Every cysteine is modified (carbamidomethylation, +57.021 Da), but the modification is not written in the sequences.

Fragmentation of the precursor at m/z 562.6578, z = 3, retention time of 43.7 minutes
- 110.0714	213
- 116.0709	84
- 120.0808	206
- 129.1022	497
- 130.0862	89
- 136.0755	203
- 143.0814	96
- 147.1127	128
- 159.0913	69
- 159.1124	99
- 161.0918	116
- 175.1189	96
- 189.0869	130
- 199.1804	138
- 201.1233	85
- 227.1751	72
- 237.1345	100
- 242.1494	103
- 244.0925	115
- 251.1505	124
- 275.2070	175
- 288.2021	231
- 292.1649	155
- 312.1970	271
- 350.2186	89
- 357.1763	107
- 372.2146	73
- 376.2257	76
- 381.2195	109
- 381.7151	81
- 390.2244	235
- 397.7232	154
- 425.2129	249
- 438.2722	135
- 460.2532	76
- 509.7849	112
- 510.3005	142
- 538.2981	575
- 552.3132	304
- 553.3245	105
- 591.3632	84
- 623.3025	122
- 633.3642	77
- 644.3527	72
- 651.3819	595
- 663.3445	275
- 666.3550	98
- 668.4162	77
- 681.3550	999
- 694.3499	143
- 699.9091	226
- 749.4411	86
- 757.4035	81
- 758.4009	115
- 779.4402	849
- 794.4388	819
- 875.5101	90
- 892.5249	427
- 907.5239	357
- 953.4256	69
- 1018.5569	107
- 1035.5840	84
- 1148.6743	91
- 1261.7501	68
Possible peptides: {"STVHLIQLLENYKK": "near certain"}
PTMs: none
Chemical formula: C77H128N20O22
Explained intensity: 79%
Marked peaks: 681.36 [y5], 779.44 [b7], 794.44 [y6], 651.38 [b6], 538.30 [b5], 129.10 [y1-H2O], 892.52 [b8], 907.52 [y7], 552.31 [y4], 663.34 [y5-H2O], 425.21 [b4], 390.22 [b7²⁺], 699.91 [y11²⁺], 110.07 [imm H], 136.08 [imm Y], 275.21 [y2], 292.16 [internal YK], 397.72 [y6²⁺], 510.30 [a5], 199.18 [internal LI-CO], 438.27 [y3], 189.09 [b2], 147.11 [y1], 251.15 [internal HL], 161.09 [a2], 244.09 [internal EN], 509.78 [y8-NH3²⁺], 381.22 [b7-H2O²⁺], 1018.56 [y8-NH3], 357.18 [internal LEN], 242.15 [internal IQ], 237.13 [internal VH], 1148.67 [y9], 130.09 [y1-NH3], 350.22 [internal VHL], 749.44 [y12²⁺], 201.12 [internal TV], 1035.58 [y8], 381.72 [b7-NH3²⁺], 227.18 [internal LI], 1261.75 [y10]

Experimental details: This one is from Homo sapiens. For these spectra the fragmentation method was HCD.